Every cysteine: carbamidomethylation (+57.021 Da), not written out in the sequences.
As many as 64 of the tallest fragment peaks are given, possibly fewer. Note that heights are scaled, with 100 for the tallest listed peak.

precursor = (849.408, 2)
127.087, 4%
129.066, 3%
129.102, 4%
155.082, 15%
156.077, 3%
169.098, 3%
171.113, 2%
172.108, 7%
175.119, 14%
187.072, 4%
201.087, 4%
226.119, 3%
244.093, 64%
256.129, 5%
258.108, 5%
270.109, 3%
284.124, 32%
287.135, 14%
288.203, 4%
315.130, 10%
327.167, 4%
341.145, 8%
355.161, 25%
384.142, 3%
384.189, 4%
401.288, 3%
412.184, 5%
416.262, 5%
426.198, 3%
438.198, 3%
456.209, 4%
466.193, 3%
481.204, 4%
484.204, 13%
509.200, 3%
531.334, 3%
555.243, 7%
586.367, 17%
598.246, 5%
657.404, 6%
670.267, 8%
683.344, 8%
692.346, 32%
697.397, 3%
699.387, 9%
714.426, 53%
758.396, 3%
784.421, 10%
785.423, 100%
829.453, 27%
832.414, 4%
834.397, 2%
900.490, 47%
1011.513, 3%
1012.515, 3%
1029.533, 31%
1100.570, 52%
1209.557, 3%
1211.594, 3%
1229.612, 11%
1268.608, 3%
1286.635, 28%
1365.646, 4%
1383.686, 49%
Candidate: AGDAPGEAEADGAGLQLR
P(correct): 0.99
Protein: Monocarboxylate transporter 3 (SLC16A8, O95907) | Taxon: Homo sapiens | Observed mass: 1696.801 Da | Order taken from the database: A1-G2, G14-L15
Marked peaks: 244.093 b3; 714.426 y7; 1100.570 y11; 1383.686 y14; 900.490 y9; 284.124 int(DAP); 692.346 y14 2+; 1029.533 y10; 1286.635 y13; 829.453 y8; 355.161 int(APGE); 586.367 y5; 155.082 int(PG); 175.119 y1; 287.135 a4; 484.204 int(PGEAE); 1229.612 y12; 315.130 b4; 683.344 y14-H2O 2+; 341.145 int(GDAP); 555.243 int(PGEAEA); 657.404 y6; 258.108 int(GEA); 416.262 y3; 598.246 b7; 412.184 b5; 288.203 y2; 127.087 int(PG-CO); 187.072 int(DA); 201.087 int(EA); 384.189 a5; 129.066 b2; 1012.515 y10-NH3; 1211.594 y12-H2O; 226.119 int(APG); 1011.513 y10-H2O; 697.397 y7-NH3; 169.098 int(AP); 171.113 int(GL)

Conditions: The analysed material came from Homo sapiens. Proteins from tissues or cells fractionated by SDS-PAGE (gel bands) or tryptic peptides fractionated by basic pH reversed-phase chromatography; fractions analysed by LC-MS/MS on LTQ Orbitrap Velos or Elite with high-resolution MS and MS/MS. Experimental condition: clinical group: histologically normal; time: adult; material: retina; extract: basic reversed-phase peptide fractionation; method: basic reversed-phase fractionation, LTQ Orbitrap Elite; fraction: 17. Protein digestion was performed with trypsin. How were the ions fragmented? By HCD.